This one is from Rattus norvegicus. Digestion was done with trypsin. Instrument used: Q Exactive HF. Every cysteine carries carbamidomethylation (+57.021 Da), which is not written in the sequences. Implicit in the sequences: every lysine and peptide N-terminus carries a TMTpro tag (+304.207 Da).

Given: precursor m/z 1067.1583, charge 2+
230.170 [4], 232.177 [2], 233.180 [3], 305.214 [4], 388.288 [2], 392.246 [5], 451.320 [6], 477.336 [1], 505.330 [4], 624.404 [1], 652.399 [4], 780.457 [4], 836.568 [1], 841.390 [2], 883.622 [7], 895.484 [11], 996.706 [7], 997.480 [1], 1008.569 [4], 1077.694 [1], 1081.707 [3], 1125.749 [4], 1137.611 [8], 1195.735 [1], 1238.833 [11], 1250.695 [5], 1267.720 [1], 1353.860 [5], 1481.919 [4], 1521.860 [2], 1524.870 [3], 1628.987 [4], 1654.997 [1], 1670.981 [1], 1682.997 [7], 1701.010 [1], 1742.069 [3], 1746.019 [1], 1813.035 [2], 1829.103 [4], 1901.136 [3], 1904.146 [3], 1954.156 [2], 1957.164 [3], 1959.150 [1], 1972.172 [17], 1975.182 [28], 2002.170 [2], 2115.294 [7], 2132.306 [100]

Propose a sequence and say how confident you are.
SLFQDLELKK
Certainty: 99%

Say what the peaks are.
- 305.21: cleaved tag
- 392.25: b(1)
- 451.32: y(1)
- 477.34: a(2)
- 505.33: b(2)
- 624.40: a(3)
- 652.40: b(3)
- 780.46: b(4)
- 883.62: y(2)
- 895.48: b(5)
- 996.71: y(3)
- 1008.57: b(6)
- 1125.75: y(4)
- 1137.61: b(7)
- 1238.83: y(5)
- 1250.70: b(8)
- 1353.86: y(6)
- 1481.92: y(7)
- 1628.99: y(8)
- 1655.00: a(9)
- 1683.00: b(9)
- 1742.07: y(9)

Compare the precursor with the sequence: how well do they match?
Theoretical m/z = 1067.1586, thus error = -0.3 ppm.